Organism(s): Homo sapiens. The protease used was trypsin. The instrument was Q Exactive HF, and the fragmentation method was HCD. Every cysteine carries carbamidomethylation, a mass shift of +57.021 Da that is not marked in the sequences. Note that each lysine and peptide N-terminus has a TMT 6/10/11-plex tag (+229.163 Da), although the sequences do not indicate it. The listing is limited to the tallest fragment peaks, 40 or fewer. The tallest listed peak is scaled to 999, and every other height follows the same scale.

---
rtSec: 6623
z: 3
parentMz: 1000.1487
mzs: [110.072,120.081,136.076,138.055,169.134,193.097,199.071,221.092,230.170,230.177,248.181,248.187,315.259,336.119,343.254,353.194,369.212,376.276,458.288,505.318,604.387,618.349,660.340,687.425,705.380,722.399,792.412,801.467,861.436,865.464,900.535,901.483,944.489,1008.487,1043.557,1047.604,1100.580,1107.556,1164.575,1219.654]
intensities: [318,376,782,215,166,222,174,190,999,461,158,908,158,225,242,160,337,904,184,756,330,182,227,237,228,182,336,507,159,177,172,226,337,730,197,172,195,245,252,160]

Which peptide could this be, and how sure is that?
IM[+15.9949]QSSSEVGYDAMAGDFVNM[+15.9949]VEK, high, 98%

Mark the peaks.
230.17  intact tag
376.28  y1
136.08  imm(Y)
505.32  y2
1008.49  b7
801.47  y5-CH4SO
120.08  imm(F)
944.49  b7-CH4SO
792.41  b5
604.39  y3
1164.58  b9
1107.56  b8
343.25  b1
687.43  y4-CH4SO
705.38  b4
336.12  internal-GYD
193.10  internal-GY-CO
1043.56  b8-CH4SO
1100.58  b9-CH4SO
221.09  internal-GY
618.35  b3
865.46  y5
900.54  y6-CH4SO
1047.60  y7-CH4SO
1219.65  y9-CH4SO
861.44  b6-H2O
315.26  a1

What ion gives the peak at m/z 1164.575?
m/z: 1164.575 | Ion: b9 | Description: the first 9 residues (IMQSSSEVG), charge 1+

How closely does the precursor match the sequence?
The m/z calculates to 1000.1465, so the error is +2.2 ppm.

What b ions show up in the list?
b1, b3, b4, b5, b7, b8 and b9.